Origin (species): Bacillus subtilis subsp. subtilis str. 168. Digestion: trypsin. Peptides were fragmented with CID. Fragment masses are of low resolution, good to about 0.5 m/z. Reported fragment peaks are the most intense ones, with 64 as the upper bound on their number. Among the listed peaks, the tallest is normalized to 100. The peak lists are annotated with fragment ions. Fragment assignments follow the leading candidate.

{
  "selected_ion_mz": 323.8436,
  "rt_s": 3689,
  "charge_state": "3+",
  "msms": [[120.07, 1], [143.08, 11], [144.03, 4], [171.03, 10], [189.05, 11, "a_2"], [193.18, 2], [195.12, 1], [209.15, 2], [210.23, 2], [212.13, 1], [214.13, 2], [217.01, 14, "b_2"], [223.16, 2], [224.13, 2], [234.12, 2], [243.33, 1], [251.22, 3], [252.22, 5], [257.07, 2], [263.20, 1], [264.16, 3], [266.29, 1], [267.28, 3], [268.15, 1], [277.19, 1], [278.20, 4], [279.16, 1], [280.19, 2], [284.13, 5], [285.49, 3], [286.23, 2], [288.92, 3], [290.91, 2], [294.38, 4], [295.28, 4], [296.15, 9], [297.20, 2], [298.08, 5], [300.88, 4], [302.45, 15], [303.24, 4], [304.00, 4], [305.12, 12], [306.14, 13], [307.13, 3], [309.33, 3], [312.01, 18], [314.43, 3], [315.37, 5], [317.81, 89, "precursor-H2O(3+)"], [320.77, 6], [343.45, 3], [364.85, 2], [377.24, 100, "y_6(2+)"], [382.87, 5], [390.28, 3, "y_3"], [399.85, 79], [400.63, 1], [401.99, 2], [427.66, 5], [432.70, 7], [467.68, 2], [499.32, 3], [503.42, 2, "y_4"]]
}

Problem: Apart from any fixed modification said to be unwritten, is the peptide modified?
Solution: The answer is no.

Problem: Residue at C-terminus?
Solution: It is lysine (K).

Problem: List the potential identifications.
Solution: DTIHIGWK [90%]

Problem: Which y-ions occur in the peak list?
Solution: y3, y4 and y6.

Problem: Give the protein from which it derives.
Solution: Protein DltD (dltD, P39578), residues 364 to 371.